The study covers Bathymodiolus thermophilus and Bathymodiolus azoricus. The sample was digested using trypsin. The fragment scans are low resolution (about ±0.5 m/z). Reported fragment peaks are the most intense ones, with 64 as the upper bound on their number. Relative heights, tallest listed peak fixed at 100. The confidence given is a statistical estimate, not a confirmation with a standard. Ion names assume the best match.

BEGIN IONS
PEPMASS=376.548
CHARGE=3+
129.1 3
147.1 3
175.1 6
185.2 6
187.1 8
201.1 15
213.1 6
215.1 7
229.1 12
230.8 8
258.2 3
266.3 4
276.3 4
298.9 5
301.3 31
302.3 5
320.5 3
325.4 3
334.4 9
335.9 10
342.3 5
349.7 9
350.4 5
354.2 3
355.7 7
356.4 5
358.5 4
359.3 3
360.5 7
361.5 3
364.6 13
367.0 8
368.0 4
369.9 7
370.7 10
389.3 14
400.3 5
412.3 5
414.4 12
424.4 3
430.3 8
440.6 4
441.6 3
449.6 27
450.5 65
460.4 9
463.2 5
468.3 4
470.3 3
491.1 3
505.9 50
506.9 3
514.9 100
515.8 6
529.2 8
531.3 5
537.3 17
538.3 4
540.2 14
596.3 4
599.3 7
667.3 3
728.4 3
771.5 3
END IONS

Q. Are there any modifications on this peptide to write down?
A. None to report.

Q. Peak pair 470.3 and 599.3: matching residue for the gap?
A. Gap of 129.0 observed, consistent with residue mass 129.0 for glutamate (E).

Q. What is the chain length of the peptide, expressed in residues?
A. 10 residues in total.

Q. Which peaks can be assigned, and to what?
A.
y1 +K 147.1
y3 +PG 301.3
y4 +E 430.3
y5 +V 529.2
y7 +LE 771.5
y8++ +K 450.5
y9++ +E 514.9
b2 +VE 229.1
b4 +KL 470.3
b5 +E 599.3
b6++ +V 349.7
b7++ +E 414.4
y4-H2O 412.3
y9-H2O++ 505.9
a2 201.1
precursor-H2O+++ 370.7

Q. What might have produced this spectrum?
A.
* VEKLEVEPGK | 0.99

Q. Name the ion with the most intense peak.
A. m/z 514.9 corresponds to y9++, i.e. the last 9 residues (EKLEVEPGK), charge 2+.

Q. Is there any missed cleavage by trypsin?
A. The count is 1, after K3.